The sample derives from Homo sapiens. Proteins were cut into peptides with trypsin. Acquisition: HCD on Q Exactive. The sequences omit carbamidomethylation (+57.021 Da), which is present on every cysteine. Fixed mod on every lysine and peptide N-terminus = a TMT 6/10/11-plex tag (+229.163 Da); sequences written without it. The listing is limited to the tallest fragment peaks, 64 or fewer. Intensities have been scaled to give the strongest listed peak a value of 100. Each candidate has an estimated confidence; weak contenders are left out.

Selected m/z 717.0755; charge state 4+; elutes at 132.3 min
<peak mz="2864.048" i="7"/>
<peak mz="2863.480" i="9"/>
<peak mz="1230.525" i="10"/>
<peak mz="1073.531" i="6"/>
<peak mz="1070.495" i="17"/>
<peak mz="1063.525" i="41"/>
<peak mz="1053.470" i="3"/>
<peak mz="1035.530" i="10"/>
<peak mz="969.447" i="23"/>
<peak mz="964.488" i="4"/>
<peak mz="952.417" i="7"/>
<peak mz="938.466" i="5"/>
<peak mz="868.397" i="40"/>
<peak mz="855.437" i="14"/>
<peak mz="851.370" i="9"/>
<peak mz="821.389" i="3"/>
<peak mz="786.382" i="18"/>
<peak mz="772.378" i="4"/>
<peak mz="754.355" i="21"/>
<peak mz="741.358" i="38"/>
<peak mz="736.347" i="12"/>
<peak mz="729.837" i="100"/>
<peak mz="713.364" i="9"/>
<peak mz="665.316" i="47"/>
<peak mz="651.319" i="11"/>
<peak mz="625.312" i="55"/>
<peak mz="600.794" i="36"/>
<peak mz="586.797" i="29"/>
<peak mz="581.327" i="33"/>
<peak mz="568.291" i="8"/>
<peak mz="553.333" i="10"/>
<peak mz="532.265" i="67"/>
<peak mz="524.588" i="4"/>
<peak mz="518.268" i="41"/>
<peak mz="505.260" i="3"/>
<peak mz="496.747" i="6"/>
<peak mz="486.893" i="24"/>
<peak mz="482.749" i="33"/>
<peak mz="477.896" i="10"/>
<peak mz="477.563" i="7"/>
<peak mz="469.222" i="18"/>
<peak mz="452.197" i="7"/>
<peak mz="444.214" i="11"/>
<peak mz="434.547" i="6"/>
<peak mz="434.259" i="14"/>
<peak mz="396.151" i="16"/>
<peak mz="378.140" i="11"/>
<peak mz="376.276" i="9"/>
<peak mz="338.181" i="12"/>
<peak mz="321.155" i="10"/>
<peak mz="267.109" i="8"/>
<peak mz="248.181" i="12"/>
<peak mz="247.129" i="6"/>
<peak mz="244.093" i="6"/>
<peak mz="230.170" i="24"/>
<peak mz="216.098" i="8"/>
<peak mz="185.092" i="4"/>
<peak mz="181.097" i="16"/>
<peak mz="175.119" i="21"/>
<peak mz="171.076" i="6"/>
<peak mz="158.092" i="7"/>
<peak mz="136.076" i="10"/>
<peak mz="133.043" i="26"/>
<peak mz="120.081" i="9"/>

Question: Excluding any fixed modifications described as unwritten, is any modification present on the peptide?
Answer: Yes, it bears oxidation on M6.

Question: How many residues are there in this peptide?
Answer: Residues: 22.

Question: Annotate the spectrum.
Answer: 120.081 (F immonium) | 133.043 (C(cam) immonium) | 136.076 (Y immonium) | 158.092 (y1-NH3) | 175.119 (y1) | 230.170 (whole tag) | 321.155 (y2-NH3) | 338.181 (y2) | 378.140 (int. HEE-H2O) | 396.151 (int. HEE) | 434.259 (b2) | 452.197 (y3-NH3) | 469.222 (y3) | 553.333 (a3) | 568.291 (y4) | 581.327 (b3) | 625.312 (y5) | 713.364 (a4) | 736.347 (y6-H2O) | 741.358 (b4) | 754.355 (y6) | 851.370 (y7-NH3) | 868.397 (y7) | 952.417 (y8-NH3) | 969.447 (y8) | 1053.470 (y9-NH3) | 1063.525 (b8-CH4SO) | 1070.495 (y9) | 1230.525 (y10)

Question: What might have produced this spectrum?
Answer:
- FGFCPM(ox)AAHEEICTTNEGVMYR: 0.99

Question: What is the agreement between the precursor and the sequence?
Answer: theoretical_mz=717.0721; error=+4.7 ppm.

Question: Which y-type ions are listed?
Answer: y1, y2, y3, y4, y5, y6, y7, y8, y9 and y10.

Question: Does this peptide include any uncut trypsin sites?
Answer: None.